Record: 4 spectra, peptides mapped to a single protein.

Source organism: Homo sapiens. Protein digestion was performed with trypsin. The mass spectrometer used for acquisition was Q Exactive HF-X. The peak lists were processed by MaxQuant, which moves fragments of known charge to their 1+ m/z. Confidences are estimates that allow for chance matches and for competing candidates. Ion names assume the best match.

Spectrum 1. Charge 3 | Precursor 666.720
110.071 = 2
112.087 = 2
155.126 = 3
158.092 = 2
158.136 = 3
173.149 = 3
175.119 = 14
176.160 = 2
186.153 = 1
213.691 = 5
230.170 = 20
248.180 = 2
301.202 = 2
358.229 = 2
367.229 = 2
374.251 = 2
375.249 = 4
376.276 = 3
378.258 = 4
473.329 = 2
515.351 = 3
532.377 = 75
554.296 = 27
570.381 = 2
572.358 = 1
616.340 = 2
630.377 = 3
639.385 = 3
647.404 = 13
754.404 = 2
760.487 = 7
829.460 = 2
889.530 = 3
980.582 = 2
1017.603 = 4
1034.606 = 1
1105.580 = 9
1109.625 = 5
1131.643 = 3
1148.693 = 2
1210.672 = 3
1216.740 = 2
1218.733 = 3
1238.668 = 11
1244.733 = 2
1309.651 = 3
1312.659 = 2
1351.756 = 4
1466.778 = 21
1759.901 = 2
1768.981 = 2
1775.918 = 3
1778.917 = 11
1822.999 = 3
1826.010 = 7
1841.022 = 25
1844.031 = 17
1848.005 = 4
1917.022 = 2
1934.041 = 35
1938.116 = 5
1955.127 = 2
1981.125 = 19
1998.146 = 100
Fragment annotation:
m/z 175.119: y1
m/z 532.377: y2
m/z 647.404: y3
m/z 760.487: y4
m/z 889.530: y5
m/z 980.582: b4
m/z 1109.625: b5
m/z 1238.668: b6
m/z 1351.756: b7
m/z 1466.778: b8
m/z 158.092: y1-NH3
m/z 515.351: y2-NH3
m/z 630.377: y3-NH3
m/z 1210.672: a6
m/z 1998.146: precursor
m/z 112.087: immonium R-NH3
m/z 230.170: cleaved tag
Candidate peptides:
1) (tmt)-TK(tmt)YEEEIN(deam)K(tmt)R (firm, 99%)

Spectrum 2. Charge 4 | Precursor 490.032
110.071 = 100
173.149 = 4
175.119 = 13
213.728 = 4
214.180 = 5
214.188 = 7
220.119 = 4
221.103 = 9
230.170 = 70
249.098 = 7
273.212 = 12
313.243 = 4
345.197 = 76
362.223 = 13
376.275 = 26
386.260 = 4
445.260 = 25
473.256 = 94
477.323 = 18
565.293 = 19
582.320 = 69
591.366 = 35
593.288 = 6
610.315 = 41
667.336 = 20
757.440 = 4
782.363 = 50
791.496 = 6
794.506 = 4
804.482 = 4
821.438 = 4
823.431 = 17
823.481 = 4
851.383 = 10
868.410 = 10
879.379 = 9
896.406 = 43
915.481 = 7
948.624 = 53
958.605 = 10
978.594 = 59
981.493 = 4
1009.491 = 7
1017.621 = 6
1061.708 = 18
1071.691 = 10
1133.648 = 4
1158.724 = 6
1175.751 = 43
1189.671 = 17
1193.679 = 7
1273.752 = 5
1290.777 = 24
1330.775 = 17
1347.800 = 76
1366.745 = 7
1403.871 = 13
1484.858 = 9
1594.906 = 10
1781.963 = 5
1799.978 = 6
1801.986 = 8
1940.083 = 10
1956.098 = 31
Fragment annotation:
m/z 376.275: y1
m/z 477.323: y2
m/z 591.366: y3
m/z 948.624: y4
m/z 1061.708: y5
m/z 1175.751: y6
m/z 1290.777: y7
m/z 1347.800: y8
m/z 1484.858: y9
m/z 345.197: b1
m/z 473.256: b2
m/z 610.315: b3
m/z 667.336: b4
m/z 782.363: b5
m/z 896.406: b6
m/z 1009.491: b7
m/z 1366.745: b8
m/z 1158.724: y6-NH3
m/z 1273.752: y7-NH3
m/z 1330.775: y8-NH3
m/z 1594.906: y10-H2O
m/z 593.288: b3-NH3
m/z 879.379: b6-NH3
m/z 445.260: a2
m/z 582.320: a3
m/z 868.410: a6
m/z 981.493: a7
m/z 110.071: immonium H
m/z 230.170: cleaved tag
Candidate peptides:
1) (tmt)-DQHGDNLK(tmt)NTK(tmt) (firm, 99%)

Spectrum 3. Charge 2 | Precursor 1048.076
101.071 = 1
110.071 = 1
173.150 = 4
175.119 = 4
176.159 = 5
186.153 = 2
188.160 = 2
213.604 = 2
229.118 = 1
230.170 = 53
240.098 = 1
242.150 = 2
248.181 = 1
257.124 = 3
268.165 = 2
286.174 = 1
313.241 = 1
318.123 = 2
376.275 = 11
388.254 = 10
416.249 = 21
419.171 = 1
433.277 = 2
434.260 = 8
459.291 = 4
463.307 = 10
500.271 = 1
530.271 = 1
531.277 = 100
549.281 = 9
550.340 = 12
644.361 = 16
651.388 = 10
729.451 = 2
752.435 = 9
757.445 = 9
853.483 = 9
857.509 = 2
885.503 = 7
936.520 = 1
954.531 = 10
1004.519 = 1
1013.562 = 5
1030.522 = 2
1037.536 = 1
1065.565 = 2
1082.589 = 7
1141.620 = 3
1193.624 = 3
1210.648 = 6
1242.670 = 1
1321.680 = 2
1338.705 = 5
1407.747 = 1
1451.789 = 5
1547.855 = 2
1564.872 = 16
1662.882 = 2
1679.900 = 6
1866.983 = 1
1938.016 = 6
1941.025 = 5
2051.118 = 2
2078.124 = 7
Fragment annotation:
m/z 376.275: y1
m/z 463.307: y2
m/z 550.340: y3
m/z 651.388: y4
m/z 752.435: y5
m/z 853.483: y6
m/z 954.531: y7
m/z 1082.589: y8
m/z 1210.648: y9
m/z 1338.705: y10
m/z 1451.789: y11
m/z 1564.872: y12
m/z 1679.900: y13
m/z 416.249: b1
m/z 531.277: b2
m/z 644.361: b3
m/z 757.445: b4
m/z 885.503: b5
m/z 1013.562: b6
m/z 1141.620: b7
m/z 1242.670: b8
m/z 936.520: y7-H2O
m/z 1065.565: y8-NH3
m/z 1193.624: y9-NH3
m/z 1321.680: y10-NH3
m/z 1547.855: y12-NH3
m/z 1662.882: y13-NH3
m/z 388.254: a1
m/z 729.451: a4
m/z 857.509: a5
m/z 229.118: int N(deam)L
m/z 242.150: int LQ
m/z 257.124: int QQ
m/z 101.071: immonium Q
m/z 230.170: cleaved tag
Candidate peptides:
1) (tmt)-WN(deam)LLQQQTTTTSSK(tmt) (firm, 99%)

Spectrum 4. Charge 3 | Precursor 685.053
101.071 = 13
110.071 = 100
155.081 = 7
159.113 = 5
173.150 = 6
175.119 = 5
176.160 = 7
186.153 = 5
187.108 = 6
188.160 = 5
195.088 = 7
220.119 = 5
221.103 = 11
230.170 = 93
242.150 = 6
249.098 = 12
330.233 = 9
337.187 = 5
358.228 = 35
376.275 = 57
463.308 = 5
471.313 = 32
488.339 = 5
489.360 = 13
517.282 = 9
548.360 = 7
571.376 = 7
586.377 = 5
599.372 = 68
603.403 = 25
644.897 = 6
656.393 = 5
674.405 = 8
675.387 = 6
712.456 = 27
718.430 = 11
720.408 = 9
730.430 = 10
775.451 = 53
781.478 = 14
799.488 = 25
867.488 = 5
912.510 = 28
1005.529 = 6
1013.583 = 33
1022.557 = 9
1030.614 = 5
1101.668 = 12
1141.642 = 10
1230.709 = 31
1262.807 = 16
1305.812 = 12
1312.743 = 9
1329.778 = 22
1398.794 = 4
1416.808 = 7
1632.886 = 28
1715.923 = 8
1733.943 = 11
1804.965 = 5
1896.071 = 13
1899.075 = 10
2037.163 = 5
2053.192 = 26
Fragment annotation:
m/z 376.275: y1
m/z 489.360: y2
m/z 603.403: y3
m/z 718.430: y4
m/z 775.451: y5
m/z 912.510: y6
m/z 358.228: b1
m/z 471.313: b2
m/z 599.372: b3
m/z 712.456: b4
m/z 799.488: b5
m/z 1013.583: b7
m/z 1141.642: b8
m/z 586.377: y3-NH3
m/z 1022.557: y7-H2O
m/z 781.478: b5-H2O
m/z 330.233: a1
m/z 571.376: a3
m/z 159.113: int SV-CO
m/z 187.108: int SV
m/z 195.088: int HG
m/z 242.150: int LQ
m/z 101.071: immonium Q
m/z 110.071: immonium H
m/z 230.170: cleaved tag
Candidate peptides:
1) (tmt)-QLQISVDQHGDNLK(tmt) (firm, 99%)

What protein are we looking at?
Keratin, type II cytoskeletal 4 (KRT4, P19013).

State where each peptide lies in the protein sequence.
WNLLQQQTTTTSSK (169-182), TKYEEEINKR (225-234), QLQISVDQHGDNLK (336-349), DQHGDNLKNTK (342-352).

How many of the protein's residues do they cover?
The protein has 520 residues and they cover 41 of them (8%).